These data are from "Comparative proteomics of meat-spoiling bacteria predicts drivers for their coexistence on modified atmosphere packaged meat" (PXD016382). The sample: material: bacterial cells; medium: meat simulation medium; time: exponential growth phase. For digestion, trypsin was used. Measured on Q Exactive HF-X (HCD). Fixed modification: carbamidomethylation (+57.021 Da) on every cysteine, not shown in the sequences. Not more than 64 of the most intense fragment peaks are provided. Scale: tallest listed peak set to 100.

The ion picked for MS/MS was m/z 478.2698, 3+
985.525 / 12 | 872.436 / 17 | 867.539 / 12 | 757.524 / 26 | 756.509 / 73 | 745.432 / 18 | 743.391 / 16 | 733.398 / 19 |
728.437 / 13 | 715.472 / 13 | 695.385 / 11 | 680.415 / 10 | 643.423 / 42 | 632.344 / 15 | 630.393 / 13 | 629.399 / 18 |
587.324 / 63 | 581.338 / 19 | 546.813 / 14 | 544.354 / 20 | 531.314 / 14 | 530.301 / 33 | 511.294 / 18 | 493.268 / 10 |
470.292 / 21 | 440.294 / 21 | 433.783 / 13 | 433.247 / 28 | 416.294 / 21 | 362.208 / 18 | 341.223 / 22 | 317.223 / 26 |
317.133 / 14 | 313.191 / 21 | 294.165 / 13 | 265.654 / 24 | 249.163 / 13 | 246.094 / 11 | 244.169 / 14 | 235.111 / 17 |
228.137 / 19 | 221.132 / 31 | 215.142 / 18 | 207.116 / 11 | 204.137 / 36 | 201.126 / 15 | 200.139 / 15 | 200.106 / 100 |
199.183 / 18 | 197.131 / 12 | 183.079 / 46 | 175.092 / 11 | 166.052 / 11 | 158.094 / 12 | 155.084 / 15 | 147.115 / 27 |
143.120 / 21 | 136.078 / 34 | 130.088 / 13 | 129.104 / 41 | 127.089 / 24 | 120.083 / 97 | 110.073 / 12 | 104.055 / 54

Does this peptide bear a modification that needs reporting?
No, there is none to report.

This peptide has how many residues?
15 amino acid residues.

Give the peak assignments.
mz,ion
147.115,y1+ +K
204.137,y2+ +G
362.208,y4+ +GT
433.247,y5+ +A
530.301,y6+ +P
265.654,y6++
587.324,y7+ +G
294.165,y7++
733.398,b7+
129.104,y1-H2O+
130.088,y1-NH3+
511.294,b5-H2O+
228.137,int. GIG
120.083,immonium F

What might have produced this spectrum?
- AKDITFGIGPAGTGK (near certain)
Another precursor seems to contribute: AQLVQVIGK/2 at m/z 478.31, with b2+ 200.106, b3+ 313.191, y3+ 317.223, y4+ 416.294, y5+ 544.354, y6+ 643.423, y7+ 756.509